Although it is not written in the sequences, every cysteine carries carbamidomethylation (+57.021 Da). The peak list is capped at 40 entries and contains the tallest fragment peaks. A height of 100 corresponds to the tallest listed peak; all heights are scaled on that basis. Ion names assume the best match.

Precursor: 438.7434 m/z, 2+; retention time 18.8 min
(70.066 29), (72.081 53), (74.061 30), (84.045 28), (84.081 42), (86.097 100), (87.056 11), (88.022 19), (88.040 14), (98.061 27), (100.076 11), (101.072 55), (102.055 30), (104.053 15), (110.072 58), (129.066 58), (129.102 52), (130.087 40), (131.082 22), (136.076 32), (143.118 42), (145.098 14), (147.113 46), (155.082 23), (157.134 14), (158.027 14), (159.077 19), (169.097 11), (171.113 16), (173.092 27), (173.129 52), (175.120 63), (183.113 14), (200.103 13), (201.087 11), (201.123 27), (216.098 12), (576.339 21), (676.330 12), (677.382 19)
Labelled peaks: 147.113 (y1 +K), 576.339 (y6), 677.382 (y7 +T), 129.066 (b2 +GA), 200.103 (b3 +A), 129.102 (y1-H2O), 130.087 (y1-NH3), 101.072 (a2), 216.098 (internal-SAG), 74.061 (immonium T), 84.081 (immonium K-NH3), 86.097 (immonium L/I)
Best hit: GAATTSAGLK 0.90
Molecular formula: C36H65N11O14
Calculated monoisotopic mass: 875.4712 Da
Matched intensity: 41%
Bonds covered: 4 of 9
Taxon: Caenorhabditis elegans

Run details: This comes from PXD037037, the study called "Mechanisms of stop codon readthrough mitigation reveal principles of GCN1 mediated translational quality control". Species listed for the study: Caenorhabditis elegans and Homo sapiens. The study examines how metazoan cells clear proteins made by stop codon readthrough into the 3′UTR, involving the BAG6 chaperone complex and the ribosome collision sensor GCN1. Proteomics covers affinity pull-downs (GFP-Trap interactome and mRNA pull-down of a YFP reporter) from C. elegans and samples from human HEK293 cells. Enzyme: trypsin. MS instrument: Q Exactive HF | fragmentation: HCD.